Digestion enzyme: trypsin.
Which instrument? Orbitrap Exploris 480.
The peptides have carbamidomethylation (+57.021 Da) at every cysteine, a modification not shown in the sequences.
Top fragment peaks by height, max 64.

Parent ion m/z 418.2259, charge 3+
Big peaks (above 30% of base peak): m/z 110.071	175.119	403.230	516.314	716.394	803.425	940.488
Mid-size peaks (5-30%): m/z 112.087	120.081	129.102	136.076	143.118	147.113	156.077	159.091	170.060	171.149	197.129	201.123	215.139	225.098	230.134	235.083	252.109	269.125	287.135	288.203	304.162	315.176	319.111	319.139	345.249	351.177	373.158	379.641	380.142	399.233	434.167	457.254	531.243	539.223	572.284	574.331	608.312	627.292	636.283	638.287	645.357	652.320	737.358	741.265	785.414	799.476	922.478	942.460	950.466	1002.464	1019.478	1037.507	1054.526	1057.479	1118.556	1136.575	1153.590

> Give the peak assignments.
  175.119 y(1)
  304.162 y(2)
  403.230 y(3)
  516.314 y(4)
  645.357 y(5)
  716.394 y(6)
  803.425 y(7)
  940.488 y(8)
  1054.526 y(9)
  1153.590 y(10)
  608.312 b(6)
  737.358 b(7)
  287.135 y(2)-NH3
  785.414 y(7)-H2O
  922.478 y(8)-H2O
  1037.507 y(9)-NH3
  1136.575 y(10)-NH3
  171.149 a(2)
  225.098 internal-HS
  252.109 internal-NH
  351.177 internal-VNH
  110.071 imm H
  112.087 imm R-NH3

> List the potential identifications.
#1 VVNHSAELVER | very strong, 99%